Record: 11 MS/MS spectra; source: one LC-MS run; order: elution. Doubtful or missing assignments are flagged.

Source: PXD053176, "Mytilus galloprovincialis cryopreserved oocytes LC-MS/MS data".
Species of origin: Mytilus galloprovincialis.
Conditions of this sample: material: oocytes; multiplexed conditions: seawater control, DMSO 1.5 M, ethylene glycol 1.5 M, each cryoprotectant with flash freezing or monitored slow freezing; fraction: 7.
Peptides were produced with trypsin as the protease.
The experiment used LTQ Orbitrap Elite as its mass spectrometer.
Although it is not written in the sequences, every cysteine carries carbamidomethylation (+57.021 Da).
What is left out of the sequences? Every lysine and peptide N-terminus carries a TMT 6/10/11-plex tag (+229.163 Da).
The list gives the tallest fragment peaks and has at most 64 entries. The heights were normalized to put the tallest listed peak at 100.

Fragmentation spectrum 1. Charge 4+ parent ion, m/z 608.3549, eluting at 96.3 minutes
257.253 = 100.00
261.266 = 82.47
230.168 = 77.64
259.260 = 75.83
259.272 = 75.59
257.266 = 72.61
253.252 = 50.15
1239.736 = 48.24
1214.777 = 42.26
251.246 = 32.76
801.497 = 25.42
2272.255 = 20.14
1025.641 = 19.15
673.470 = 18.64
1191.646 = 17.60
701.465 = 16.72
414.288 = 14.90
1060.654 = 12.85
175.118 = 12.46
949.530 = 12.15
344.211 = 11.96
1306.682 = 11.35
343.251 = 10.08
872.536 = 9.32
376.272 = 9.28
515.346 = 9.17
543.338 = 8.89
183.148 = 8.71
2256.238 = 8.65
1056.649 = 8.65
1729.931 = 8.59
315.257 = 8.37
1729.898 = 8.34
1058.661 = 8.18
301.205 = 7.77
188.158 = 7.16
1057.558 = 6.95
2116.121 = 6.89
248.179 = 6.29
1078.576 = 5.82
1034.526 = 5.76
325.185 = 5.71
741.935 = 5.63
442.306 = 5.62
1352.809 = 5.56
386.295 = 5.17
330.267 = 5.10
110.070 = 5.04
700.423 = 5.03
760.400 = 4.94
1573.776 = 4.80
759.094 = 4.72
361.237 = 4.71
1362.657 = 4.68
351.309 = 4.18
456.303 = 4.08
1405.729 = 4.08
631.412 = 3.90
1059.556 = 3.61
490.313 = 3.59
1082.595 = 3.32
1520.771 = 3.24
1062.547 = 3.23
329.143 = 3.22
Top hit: NKPINVDIEMTNAKR (0.99)
Mods: only the fixed ones
Molecular formula: C97[13C]12H187N26[15N]3O30S
Explained intensity: 26%
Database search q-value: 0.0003
Peak identities: y1 (175.118), y6 (949.530), y7 (1078.576), y8 (1191.646), y9 (1306.682), y11²⁺ (760.400), y13 (1729.931), b1 (344.211), b2 (701.465), b4²⁺ (456.303), b5 (1025.641), b7 (1239.736), b8 (1352.809), y2-NH3 (515.346), y4-NH3 (700.423), a2 (673.470), whole tag (230.168)

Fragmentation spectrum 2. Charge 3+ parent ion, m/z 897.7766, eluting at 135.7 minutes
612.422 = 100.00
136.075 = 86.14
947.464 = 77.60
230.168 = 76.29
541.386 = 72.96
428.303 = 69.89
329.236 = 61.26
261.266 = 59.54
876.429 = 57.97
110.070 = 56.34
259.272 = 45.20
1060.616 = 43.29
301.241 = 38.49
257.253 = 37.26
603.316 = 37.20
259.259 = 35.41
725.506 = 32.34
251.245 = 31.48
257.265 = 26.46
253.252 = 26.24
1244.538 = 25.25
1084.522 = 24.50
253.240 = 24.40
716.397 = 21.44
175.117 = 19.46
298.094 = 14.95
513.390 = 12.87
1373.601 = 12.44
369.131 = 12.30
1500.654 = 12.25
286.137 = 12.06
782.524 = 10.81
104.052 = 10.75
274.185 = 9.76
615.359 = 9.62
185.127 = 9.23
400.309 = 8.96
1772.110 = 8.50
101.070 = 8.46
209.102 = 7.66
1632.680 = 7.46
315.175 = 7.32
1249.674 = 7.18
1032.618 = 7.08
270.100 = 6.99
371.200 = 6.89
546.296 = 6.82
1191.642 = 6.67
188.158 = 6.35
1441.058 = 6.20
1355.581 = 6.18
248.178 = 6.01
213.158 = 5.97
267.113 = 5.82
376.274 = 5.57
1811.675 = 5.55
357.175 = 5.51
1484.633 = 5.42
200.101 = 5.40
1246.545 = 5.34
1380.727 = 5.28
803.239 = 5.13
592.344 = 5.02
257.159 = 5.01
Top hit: VVIALGDYMGAQCHACIGGTNVR (0.99)
Mods: only the fixed ones
Molecular formula: C111[13C]4H188N33[15N]O34S3
Explained intensity: 71%
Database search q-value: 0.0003
Peak identities: y1 (175.117), y2 (274.185), y5 (546.296), y6 (603.316), y7 (716.397), y8 (876.429), y9 (947.464), y10 (1084.522), y14 (1500.654), b1 (329.236), b2 (428.303), b3 (541.386), b4 (612.422), b5 (725.506), b6 (782.524), b8 (1060.616), y2-NH3 (257.159), y3-NH3 (371.200), y12-NH3 (1355.581), a1 (301.241), a2 (400.309), a3 (513.390), a8 (1032.618), int IA (185.127), int AQ (200.101), int HA (209.102), int VI (213.158), int CH-CO (270.100), int LGD (286.137), int CH (298.094), int ALGD (357.175), int CHA (369.131), Q immonium (101.070), M immonium (104.052), H immonium (110.070), Y immonium (136.075), whole tag (230.168)

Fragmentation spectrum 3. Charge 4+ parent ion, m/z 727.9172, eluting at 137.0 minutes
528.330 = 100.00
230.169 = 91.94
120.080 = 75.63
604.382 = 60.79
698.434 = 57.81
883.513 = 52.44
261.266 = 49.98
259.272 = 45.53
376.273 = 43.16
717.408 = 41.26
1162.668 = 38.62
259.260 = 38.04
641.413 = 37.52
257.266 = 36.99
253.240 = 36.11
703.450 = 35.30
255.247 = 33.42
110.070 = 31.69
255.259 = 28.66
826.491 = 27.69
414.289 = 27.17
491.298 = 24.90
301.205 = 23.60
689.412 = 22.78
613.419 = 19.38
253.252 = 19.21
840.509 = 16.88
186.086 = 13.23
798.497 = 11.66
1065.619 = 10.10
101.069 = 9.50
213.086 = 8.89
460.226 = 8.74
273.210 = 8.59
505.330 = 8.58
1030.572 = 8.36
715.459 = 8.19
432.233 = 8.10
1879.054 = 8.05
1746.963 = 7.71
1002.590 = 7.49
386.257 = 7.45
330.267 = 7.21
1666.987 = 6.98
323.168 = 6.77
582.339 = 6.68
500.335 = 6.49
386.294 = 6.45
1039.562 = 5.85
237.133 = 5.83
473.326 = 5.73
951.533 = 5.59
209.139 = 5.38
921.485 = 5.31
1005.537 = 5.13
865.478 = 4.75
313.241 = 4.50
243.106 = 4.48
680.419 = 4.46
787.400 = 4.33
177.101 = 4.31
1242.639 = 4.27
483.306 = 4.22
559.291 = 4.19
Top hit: ALNLGQGFPDFKPPQHVIDK (0.99)
Mods: only the fixed ones
Molecular formula: C127[13C]12H217N30[15N]3O34
Explained intensity: 71%
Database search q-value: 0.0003
Peak identities: y1 (376.273), y2 (491.298), y3 (604.382), y4 (703.450), y5 (840.509), y7 (1065.619), y8 (1162.668), y10 (1666.987), y12 (1879.054), b1 (301.205), b2 (414.289), b3 (528.330), b4 (641.413), b5 (698.434), b6 (826.491), b7 (883.513), b8 (1030.572), y6-NH3 (951.533), b5-H2O (680.419), b12-NH3²⁺ (865.478), a1 (273.210), a2 (386.294), a3 (500.335), a4 (613.419), a6 (798.497), a8 (1002.590), int GQ (186.086), int HV-CO (209.139), int PD (213.086), int HV (237.133), int GQG (243.106), int PPQ (323.168), int PPQH (460.226), int FK (505.330), int PPQHV (559.291), int PDFK (717.408), Q immonium (101.069), H immonium (110.070), F immonium (120.080), whole tag (230.169)

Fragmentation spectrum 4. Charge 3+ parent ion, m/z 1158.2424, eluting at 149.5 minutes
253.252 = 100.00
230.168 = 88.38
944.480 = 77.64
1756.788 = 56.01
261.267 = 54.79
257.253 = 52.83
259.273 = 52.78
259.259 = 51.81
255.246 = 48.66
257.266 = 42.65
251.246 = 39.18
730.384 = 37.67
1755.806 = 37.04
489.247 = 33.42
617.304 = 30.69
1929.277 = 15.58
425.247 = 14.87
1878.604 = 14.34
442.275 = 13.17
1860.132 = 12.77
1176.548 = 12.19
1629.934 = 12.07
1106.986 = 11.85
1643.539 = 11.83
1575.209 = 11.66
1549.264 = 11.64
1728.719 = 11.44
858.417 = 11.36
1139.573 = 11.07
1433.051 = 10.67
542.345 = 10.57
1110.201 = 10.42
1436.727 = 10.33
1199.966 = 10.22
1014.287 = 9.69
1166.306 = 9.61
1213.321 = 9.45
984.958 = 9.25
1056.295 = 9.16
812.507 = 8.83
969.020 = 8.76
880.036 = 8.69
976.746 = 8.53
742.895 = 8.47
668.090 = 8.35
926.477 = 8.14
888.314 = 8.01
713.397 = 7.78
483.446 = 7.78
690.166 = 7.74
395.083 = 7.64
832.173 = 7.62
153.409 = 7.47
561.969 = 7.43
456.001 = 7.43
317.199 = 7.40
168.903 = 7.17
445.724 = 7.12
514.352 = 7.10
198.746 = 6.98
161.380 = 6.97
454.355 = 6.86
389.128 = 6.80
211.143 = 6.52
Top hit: SGDAGIVDMTPSKPMCVESFQTYAPLGR (0.90)
Mods: only the fixed ones
Molecular formula: C145[13C]8H244N36[15N]2O47S3
Explained intensity: 30%
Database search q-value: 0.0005
Peak identities: y4 (442.275), y10 (1139.573), y15 (1755.806), b1 (317.199), b3 (489.247), b5 (617.304), b6 (730.384), b8 (944.480), y4-NH3 (425.247), b8-H2O (926.477), int PMC (389.128), int PSK (542.345), whole tag (230.168)

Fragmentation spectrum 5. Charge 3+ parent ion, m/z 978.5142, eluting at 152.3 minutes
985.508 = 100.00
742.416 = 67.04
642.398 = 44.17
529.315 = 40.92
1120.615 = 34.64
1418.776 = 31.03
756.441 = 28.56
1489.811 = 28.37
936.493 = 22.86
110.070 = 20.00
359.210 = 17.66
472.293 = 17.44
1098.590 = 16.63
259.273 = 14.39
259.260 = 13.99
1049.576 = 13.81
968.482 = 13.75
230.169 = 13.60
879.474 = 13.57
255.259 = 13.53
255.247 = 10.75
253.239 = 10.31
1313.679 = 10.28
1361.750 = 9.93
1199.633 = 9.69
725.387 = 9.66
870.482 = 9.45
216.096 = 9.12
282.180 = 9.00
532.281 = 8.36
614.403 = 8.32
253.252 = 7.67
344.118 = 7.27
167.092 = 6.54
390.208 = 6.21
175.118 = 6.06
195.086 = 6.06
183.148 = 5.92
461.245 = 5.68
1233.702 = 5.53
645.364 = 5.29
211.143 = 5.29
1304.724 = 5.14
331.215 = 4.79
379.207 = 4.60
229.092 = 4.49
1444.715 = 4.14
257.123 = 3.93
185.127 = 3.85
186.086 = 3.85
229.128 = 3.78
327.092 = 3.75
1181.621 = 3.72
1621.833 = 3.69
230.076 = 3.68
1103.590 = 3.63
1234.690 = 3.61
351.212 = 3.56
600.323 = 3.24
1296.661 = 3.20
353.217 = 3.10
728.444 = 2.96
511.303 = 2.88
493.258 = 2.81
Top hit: ELGLNNDITNMAGGAIALGHPLAASGAR (0.99)
Mods: only the fixed ones
Molecular formula: C122[13C]4H210N37[15N]O40S
Explained intensity: 89%
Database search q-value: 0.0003
Peak identities: y1 (175.118), y4 (390.208), y5 (461.245), y6 (532.281), y7 (645.364), y8 (742.416), y9 (879.474), y10 (936.493), y11 (1049.576), y12 (1120.615), y13 (1233.702), y14 (1304.724), y15 (1361.750), y16 (1418.776), y17 (1489.811), b1 (359.210), b2 (472.293), b3 (529.315), b4 (642.398), b5 (756.441), b6 (870.482), b7 (985.508), b8 (1098.590), b9 (1199.633), b10 (1313.679), b11 (1444.715), y2-NH3 (229.128), y8-NH3 (725.387), y12-NH3 (1103.590), b3-H2O (511.303), b7-NH3 (968.482), b9-H2O (1181.621), b10-NH3 (1296.661), a1 (331.215), a4 (614.403), a5 (728.444), int GH-CO (167.092), int PL-CO (183.148), int AI (185.127), int AGG (186.086), int GH (195.086), int PL (211.143), int TN (216.096), int NN (229.092), int ND (230.076), int AGGA (257.123), int PLA (282.180), int NND (344.118), int PLAA (353.217), int ALGH (379.207), H immonium (110.070), whole tag (230.169)

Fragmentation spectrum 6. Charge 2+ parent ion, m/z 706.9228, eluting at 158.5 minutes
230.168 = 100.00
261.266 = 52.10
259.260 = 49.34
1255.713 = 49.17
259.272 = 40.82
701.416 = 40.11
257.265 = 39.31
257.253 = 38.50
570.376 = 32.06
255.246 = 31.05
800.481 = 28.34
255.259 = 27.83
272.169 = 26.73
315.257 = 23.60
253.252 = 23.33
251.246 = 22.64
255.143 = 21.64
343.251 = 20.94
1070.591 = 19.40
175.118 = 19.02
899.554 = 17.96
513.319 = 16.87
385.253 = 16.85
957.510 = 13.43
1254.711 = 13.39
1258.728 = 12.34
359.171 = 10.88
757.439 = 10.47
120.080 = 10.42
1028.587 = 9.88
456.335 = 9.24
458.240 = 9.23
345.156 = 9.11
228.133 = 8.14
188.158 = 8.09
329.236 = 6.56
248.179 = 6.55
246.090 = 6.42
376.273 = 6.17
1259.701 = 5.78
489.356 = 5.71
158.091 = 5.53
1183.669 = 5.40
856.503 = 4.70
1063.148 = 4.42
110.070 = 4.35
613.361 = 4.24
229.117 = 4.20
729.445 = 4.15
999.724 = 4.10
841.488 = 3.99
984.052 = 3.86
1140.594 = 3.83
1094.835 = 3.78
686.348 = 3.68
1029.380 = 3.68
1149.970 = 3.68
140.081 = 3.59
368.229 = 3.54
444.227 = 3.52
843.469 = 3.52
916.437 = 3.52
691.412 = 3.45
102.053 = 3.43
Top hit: ILNMVVEIPR (0.99)
Mods: only the fixed ones
Molecular formula: C61[13C]4H114N15[15N]O16S
Explained intensity: 45%
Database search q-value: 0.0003
Peak identities: y1 (175.118), y2 (272.169), y3 (385.253), y5 (613.361), y7 (843.469), y8 (957.510), y9 (1070.591), b1 (343.251), b2 (456.335), b3 (570.376), b4 (701.416), b5 (800.481), b6 (899.554), b7 (1028.587), y1-NH3 (158.091), y2-NH3 (255.143), y3-NH3 (368.229), a1 (315.257), int NMV (345.156), int LNM (359.171), int NMVV (444.227), int LNMV (458.240), E immonium (102.053), whole tag (230.168)

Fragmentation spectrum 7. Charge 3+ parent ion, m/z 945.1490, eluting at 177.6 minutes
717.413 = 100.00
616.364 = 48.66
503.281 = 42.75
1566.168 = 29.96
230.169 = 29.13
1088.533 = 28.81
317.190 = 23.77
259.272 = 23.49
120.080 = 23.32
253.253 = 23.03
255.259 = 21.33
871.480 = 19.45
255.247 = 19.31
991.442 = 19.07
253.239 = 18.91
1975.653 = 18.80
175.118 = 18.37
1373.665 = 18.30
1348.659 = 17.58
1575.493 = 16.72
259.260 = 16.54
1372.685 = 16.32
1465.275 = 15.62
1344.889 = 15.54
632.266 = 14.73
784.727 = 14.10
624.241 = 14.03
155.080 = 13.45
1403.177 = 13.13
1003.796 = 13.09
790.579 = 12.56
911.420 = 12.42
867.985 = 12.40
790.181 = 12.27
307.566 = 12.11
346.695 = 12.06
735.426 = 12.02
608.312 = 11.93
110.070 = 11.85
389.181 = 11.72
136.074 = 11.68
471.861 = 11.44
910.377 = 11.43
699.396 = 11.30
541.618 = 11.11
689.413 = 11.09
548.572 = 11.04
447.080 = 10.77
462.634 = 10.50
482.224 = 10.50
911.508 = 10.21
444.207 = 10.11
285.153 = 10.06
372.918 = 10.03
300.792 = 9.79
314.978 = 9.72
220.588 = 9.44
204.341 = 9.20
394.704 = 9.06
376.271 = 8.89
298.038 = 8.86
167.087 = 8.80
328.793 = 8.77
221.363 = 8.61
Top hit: MAALTPGFSGADIANVCNEAALIAAR (0.90)
Mods: only the fixed ones
Molecular formula: C119[13C]4H202N33[15N]O38S2
Explained intensity: 38%
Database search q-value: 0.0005
Peak identities: y1 (175.118), y3 (317.190), y10 (1088.533), y13 (1372.685), b3 (503.281), b4 (616.364), b5 (717.413), b7 (871.480), b12 (1348.659), b5-H2O (699.396), a5 (689.413), int ANV (285.153), int PGFS (389.181), F immonium (120.080), whole tag (230.169)

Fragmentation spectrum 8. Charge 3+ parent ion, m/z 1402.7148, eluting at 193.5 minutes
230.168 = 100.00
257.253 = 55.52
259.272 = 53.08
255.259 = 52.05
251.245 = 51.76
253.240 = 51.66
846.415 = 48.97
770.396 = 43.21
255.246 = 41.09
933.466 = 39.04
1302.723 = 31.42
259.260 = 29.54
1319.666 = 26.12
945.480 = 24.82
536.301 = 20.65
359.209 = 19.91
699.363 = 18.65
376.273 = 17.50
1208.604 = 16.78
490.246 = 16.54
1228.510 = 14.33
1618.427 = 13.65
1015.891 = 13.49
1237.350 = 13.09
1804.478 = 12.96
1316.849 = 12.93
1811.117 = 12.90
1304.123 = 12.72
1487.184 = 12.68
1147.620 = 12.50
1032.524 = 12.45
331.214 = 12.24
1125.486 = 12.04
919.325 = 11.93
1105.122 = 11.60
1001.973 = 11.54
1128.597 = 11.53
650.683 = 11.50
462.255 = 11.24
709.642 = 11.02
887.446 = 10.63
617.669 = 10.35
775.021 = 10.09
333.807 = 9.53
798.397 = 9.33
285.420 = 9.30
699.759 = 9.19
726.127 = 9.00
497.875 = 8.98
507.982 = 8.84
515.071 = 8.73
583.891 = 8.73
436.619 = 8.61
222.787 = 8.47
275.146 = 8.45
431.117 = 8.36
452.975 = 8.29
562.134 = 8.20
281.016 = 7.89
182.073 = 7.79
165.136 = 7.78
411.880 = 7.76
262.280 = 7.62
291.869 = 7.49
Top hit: EMLNEVKPLISSEDNEEAMLGVSSLVYAYCK (0.90)
Mods: only the fixed ones
Molecular formula: C176[13C]12H304N39[15N]3O59S3
Explained intensity: 40%
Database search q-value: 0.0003
Peak identities: y1 (376.273), y2 (536.301), y3 (699.363), y4 (770.396), y5 (933.466), y6 (1032.524), y9 (1319.666), b1 (359.209), b2 (490.246), b5 (846.415), b6 (945.480), b7 (1302.723), b17²⁺ (1208.604), y7-NH3 (1128.597), y14-NH3²⁺ (887.446), a1 (331.214), a2 (462.255), whole tag (230.168)

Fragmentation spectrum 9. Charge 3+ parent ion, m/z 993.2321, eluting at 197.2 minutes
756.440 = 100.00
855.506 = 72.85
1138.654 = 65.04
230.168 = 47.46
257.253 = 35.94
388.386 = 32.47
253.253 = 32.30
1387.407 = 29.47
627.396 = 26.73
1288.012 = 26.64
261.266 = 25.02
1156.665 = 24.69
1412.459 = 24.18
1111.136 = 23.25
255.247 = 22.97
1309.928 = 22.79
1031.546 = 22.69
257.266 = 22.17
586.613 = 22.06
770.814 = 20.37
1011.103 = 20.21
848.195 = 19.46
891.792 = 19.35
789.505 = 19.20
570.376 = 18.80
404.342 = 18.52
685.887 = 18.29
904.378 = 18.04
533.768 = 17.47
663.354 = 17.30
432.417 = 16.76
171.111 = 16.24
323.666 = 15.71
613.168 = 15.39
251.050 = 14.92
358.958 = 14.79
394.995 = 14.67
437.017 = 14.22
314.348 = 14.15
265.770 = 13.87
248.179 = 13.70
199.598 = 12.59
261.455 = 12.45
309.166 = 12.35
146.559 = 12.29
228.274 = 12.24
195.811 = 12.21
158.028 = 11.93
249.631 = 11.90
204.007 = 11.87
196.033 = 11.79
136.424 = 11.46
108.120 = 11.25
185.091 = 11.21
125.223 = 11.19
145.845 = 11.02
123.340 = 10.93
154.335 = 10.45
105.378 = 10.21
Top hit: LQVGEVVTTIPTIGFNVETVQFK (0.60); none of these (0.40)
Peak identities: b3 (570.376), b4 (627.396), b5 (756.440), b6 (855.506), b9 (1156.665), b9-H2O (1138.654), whole tag (230.168)

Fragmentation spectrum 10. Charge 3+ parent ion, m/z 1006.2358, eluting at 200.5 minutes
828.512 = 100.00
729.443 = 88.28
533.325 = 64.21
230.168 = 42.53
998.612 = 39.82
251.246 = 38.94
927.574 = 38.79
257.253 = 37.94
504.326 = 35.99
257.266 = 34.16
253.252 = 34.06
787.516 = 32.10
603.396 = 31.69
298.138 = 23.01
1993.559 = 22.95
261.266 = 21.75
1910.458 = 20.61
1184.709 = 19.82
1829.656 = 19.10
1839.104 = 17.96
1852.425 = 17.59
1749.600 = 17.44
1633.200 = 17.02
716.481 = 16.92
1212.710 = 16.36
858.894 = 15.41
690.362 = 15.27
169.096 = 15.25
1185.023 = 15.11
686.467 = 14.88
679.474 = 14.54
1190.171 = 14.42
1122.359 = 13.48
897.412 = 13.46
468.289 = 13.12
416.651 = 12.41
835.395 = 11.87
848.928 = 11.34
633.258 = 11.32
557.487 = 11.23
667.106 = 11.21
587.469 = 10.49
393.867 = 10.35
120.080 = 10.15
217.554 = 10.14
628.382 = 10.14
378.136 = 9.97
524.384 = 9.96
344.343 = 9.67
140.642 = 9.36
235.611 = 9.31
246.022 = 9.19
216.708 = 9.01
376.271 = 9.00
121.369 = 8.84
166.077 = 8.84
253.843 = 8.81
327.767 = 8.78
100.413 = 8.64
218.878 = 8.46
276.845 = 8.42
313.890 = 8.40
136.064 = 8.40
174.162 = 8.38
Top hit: FGVPVVVAVNSFATDTPAEVALVQK (0.90)
Mods: only the fixed ones
Molecular formula: C134[13C]8H228N30[15N]2O39
Explained intensity: 42%
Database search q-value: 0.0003
Peak identities: y1 (376.271), y2 (504.326), y3 (603.396), y4 (716.481), y5 (787.516), b3 (533.325), b5 (729.443), b6 (828.512), b7 (927.574), b8 (998.612), int PAE (298.138), F immonium (120.080), whole tag (230.168)

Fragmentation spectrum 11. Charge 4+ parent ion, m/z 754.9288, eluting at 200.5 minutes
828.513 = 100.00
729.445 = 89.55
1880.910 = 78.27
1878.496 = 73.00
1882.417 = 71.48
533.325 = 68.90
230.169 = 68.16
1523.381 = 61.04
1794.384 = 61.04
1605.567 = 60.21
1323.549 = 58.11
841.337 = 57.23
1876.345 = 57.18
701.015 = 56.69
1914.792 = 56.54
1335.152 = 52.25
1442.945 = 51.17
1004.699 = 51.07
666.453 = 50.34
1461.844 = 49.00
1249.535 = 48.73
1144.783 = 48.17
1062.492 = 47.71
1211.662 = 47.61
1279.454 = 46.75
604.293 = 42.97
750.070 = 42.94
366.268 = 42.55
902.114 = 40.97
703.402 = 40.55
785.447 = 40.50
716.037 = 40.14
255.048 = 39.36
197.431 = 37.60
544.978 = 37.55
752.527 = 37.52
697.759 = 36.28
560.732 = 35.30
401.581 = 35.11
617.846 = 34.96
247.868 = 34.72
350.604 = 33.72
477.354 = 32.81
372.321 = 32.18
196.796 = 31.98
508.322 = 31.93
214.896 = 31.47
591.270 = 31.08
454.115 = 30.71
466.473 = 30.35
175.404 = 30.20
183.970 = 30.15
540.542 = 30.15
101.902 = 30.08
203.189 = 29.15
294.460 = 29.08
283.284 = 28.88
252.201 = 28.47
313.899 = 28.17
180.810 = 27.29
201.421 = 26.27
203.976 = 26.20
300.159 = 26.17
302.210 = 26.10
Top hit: FGVPVVVAVNSFATDTPAEVALVQK (0.60); none of these (0.40)
Peak identities: y7²⁺ (508.322), b3 (533.325), b5 (729.445), b6 (828.513), whole tag (230.169)